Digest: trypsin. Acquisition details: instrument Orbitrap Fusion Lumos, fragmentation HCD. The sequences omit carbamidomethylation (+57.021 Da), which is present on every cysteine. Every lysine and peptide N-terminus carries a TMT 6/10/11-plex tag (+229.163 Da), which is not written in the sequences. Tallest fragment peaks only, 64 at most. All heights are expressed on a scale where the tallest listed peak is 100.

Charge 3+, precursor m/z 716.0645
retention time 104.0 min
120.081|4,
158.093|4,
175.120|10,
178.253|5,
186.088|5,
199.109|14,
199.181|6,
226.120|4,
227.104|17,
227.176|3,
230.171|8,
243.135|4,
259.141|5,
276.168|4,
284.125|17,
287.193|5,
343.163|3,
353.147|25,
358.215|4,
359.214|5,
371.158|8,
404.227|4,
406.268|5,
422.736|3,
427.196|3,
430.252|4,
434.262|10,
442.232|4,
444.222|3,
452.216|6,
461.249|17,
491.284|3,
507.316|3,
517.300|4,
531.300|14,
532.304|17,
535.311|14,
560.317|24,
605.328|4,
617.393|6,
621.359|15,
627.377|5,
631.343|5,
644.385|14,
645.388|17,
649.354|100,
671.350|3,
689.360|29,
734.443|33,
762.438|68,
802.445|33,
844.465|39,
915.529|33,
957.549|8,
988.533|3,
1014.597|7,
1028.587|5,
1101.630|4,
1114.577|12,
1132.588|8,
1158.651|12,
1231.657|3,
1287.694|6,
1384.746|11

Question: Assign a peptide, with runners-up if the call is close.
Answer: GFTNIPEGSVLIEVGQTR
Confidence: 0.99

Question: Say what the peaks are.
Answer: b4 649.354; b5 762.438; y8 915.529; a5 734.443; y7 802.445; y6 689.360; y5 560.317; int(PE) 227.104; int(PEG) 284.125; y4 461.249; a4 621.359; int(PE-CO) 199.109; b3 535.311; b9-H2O 1114.577; y11 1158.651; y13 1384.746; b2 434.262; y1 175.120; cleaved tag 230.171; int(PEGS) 371.158; b9 1132.588; y9 1014.597; int(LI-CO) 199.181; y12 1287.694; y2-NH3 259.141; a2 406.268; int(GQ) 186.088; b1 287.193; b4-H2O 631.343; y2 276.168; int(IE) 243.135; y3 404.227; y1-NH3 158.093; b3-H2O 517.300; y10 1101.630; F immonium 120.081; int(LI) 227.176; b7 988.533; y4-NH3 444.222; b10 1231.657; y6-H2O 671.350; a3 507.316

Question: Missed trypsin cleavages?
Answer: No, none.

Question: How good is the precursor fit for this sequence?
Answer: The deviation from the calculated m/z of 716.0617 is +3.9 ppm.

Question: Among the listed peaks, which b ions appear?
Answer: b1, b2, b3, b4, b5, b7, b9 and b10.